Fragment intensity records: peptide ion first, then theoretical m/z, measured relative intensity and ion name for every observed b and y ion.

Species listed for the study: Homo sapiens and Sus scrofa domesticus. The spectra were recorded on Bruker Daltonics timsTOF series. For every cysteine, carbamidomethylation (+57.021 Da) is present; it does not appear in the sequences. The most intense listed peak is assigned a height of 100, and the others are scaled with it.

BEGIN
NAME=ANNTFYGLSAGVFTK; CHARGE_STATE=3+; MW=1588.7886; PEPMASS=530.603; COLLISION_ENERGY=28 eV
355.198=100 <y(7)²⁺>
395.229=40 <y(3)>
401.178=62 <b(4)>
494.297=70 <y(4)>
548.246=58 <b(5)>
551.319=97 <y(5)>
622.356=89 <y(6)>
709.388=96 <y(7)>
711.310=31 <b(6)>
768.331=43 <b(7)>
822.472=89 <y(8)>
879.493=36 <y(9)>
1042.557=27 <y(10)>
END

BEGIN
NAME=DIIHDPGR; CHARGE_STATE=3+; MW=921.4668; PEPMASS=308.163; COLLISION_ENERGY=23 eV
232.140=10 <y(2)>
291.143=24 <y(5)²⁺>
329.193=100 <y(3)>
347.685=28 <y(6)²⁺>
444.220=27 <y(4)>
581.279=33 <y(5)>
694.363=13 <y(6)>
END

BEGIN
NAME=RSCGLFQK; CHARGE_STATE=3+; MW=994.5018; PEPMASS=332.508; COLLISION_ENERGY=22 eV
275.171=45 <y(2)>
404.171=100 <b(3)>
422.240=66 <y(3)>
461.193=89 <b(4)>
535.324=28 <y(4)>
574.277=43 <b(5)>
592.345=31 <y(5)>
721.345=6 <b(6)>
END

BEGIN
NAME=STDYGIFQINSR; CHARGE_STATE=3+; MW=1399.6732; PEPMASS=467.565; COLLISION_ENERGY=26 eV
262.151=47 <y(2)>
304.114=43 <b(3)>
376.194=60 <y(3)>
382.706=51 <y(6)²⁺>
489.278=100 <y(4)>
524.199=39 <b(5)>
617.337=89 <y(5)>
637.283=50 <b(6)>
764.405=32 <y(6)>
877.489=18 <y(7)>
934.510=39 <y(8)>
END

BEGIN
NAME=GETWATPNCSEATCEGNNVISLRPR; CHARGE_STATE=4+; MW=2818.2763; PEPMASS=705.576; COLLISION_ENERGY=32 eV
288.119=48 <b(3)>
474.198=46 <b(4)>
545.235=16 <b(5)>
563.328=44 <y(10)²⁺>
646.283=41 <b(6)>
707.865=100 <y(12)²⁺>
758.388=38 <y(13)²⁺>
793.907=85 <y(14)²⁺>
END

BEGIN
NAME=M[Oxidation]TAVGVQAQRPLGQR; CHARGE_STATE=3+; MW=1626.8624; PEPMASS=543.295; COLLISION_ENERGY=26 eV
654.878=66 <y(12)²⁺>
663.353=90 <b(13)²⁺>
690.397=43 <y(13)²⁺>
740.921=100 <y(14)²⁺>
774.381=66 <b(8)>
1268.678=9 <b(12)>
END

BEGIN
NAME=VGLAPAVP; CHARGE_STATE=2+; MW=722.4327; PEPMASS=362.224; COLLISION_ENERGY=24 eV
270.181=34 <b(3)>
341.218=95 <b(4)>
438.271=100 <b(5)>
509.308=78 <b(6)>
608.377=79 <b(7)>
END

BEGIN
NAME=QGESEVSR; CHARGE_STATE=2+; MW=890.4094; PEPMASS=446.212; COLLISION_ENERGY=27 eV
262.151=34 <y(2)>
361.219=80 <y(3)>
490.262=38 <y(4)>
577.294=64 <y(5)>
706.337=100 <y(6)>
763.358=36 <y(7)>
END

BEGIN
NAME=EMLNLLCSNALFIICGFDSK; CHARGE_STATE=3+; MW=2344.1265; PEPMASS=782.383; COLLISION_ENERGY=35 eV
470.234=75 <y(8)²⁺>
488.217=70 <b(4)>
553.262=76 <y(5)>
601.301=19 <b(5)>
713.292=88 <y(6)>
714.385=19 <b(6)>
826.376=100 <y(7)>
874.416=46 <b(7)>
939.460=28 <y(8)>
961.448=90 <b(8)>
1075.491=67 <b(9)>
1086.529=34 <y(9)>
1146.528=33 <b(10)>
1199.613=52 <y(10)>
1259.612=57 <b(11)>
1384.693=9 <y(12)>
END